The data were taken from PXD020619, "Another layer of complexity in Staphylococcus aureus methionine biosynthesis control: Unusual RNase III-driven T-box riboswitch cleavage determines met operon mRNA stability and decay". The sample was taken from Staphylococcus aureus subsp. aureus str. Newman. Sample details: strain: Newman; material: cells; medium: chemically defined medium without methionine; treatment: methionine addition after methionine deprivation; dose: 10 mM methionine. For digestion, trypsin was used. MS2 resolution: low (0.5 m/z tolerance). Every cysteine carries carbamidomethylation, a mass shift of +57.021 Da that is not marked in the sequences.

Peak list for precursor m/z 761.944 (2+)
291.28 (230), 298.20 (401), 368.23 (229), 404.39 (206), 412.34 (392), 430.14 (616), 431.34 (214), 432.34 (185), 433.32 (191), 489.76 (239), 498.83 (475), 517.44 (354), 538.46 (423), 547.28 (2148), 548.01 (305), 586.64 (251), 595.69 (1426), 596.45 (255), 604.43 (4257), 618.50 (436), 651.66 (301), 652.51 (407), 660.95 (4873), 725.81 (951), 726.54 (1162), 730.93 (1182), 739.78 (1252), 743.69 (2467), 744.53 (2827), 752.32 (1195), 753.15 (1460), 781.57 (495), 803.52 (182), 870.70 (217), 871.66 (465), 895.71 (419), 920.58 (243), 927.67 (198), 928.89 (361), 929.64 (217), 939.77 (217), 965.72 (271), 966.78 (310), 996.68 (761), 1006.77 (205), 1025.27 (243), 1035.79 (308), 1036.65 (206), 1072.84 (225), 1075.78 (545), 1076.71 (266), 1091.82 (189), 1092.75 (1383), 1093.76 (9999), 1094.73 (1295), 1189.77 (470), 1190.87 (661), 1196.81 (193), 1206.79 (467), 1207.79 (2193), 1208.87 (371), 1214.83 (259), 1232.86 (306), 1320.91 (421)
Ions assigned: y2 +K(+8.01)K(+8.01) (291.28), y3 +L (404.39), y4 +L (517.44), y5 +T (618.50), y6 +Y (781.57), y7 +N (895.71), y8 +T (996.68), y8++ (498.83), y9 +P (1093.76), y9++ (547.28), y10 +N (1207.79), y10++ (604.43), y11 +I (1320.91), y11++ (660.95), b11 (1232.86), y9-H2O (1075.78), y10-H2O (1189.77), y10-H2O++ (595.69), b3-H2O (298.20), b4-H2O (412.34), b11-H2O (1214.83), parent-H2O++ (753.15), y9 isotope (1094.73), y10 isotope (1208.87)
Ranking:
#1 TTINPTNYTLLK(+8.01)K(+8.01) (firm)
Modified residues: a heavy SILAC label on K12 and a heavy SILAC label on K13 | Matched intensity: 61% | Bonds covered: 10 of 12 | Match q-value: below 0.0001 | Taxon: Staphylococcus aureus | Order taken from the database: none